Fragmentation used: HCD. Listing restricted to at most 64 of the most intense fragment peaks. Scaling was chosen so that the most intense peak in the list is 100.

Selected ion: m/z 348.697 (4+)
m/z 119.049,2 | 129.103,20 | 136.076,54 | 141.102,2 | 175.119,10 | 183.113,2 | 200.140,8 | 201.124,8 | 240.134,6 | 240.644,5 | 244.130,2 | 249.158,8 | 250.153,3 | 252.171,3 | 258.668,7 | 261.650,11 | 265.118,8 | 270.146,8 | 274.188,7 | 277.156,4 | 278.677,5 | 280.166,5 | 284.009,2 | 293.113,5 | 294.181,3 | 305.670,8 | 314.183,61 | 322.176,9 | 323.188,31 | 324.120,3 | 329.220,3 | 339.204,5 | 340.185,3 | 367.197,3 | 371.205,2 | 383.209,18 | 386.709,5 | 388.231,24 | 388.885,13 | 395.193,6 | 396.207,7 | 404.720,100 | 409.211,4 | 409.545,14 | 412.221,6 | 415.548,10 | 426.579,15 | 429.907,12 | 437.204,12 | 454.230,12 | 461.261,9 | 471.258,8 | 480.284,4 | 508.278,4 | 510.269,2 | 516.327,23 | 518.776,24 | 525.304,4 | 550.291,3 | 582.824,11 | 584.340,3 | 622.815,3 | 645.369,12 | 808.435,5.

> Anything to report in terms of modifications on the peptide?
No modification to report.

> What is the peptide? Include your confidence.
{"NLKDIYEKQQL": "85%"}

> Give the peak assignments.
136.076: imm(Y); 200.140: a2+; 244.130: internal KD; 250.153: y4-NH3++; 258.668: y4++; 277.156: internal IY; 314.183: y5-H2O++; 323.188: y5++; 339.204: b3-NH3+; 388.231: y3+; 388.885: y9+++; 396.207: y6-NH3++; 404.720: y6++; 426.579: y10+++; 454.230: b4-NH3+; 461.261: y7++; 471.258: b4+; 510.269: y8-NH3++; 516.327: y4+; 518.776: y8++; 582.824: y9++; 584.340: b5+; 645.369: y5+; 808.435: y6+

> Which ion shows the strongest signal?
m/z 404.720 is identified as y6++, representing the last 6 residues (YEKQQL), charge 2+.